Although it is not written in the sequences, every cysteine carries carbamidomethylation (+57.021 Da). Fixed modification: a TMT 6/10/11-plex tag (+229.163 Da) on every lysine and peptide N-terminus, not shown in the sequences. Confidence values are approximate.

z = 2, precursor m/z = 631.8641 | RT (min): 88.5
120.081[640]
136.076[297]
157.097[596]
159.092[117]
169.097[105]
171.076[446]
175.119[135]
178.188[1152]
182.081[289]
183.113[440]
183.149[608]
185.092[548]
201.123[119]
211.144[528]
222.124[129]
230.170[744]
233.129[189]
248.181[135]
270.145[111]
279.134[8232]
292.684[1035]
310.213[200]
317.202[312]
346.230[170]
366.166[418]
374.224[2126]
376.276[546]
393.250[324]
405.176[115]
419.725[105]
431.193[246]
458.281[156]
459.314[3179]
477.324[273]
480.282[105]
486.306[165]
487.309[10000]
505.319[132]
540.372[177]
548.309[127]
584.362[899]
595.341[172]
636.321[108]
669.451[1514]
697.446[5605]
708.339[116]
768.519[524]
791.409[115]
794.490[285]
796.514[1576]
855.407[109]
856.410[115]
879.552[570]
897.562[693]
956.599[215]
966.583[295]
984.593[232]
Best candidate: SGIPIVTSPY
Confidence: 0.99
Modifications: only the fixed ones | Formula: C56[13C]4H96N11[15N]O17 | Explained intensity: 85% | From protein: Complement C3 (C3, P01024) | Protein positions: 344-353 | Cleavage: one end was not made by the enzyme | Residues whose order the peaks leave open: none
Fragment ions: 136.076 = Imm-Y | 157.097 = int. SP-28 | 182.081 = y1 | 183.113 = int. VT-18 | 183.149 = int. IP-28 | 185.092 = int. SP | 201.123 = int. VT | 211.144 = int. IP | 230.170 = whole tag | 279.134 = y2 | 310.213 = int. PIV | 317.202 = b1 | 346.230 = a2 | 366.166 = y3 | 374.224 = b2 | 459.314 = a3 | 487.309 = b3 | 584.362 = b4 | 595.341 = int. PIVTSP | 669.451 = a5 | 697.446 = b5 | 768.519 = a6 | 796.514 = b6 | 879.552 = b7-18 | 897.562 = b7 | 956.599 = a8 | 966.583 = b8-18 | 984.593 = b8

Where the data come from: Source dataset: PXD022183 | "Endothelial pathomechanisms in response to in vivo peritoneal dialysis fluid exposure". Source species: Homo sapiens. Micro-dissected arteriolar rings lysed in urea/thiourea/CHAPS buffer, FASP tryptic digestion, TMT 10-plex labelling, pooled, high-pH reverse-phase offline fractionation, low-pH nano-LC-MS/MS with data-dependent top-15 HCD on Orbitrap. Proteins were subjected to digestion with trypsin. The peptide ions were fragmented by HCD; the mass spectrometer was Q Exactive.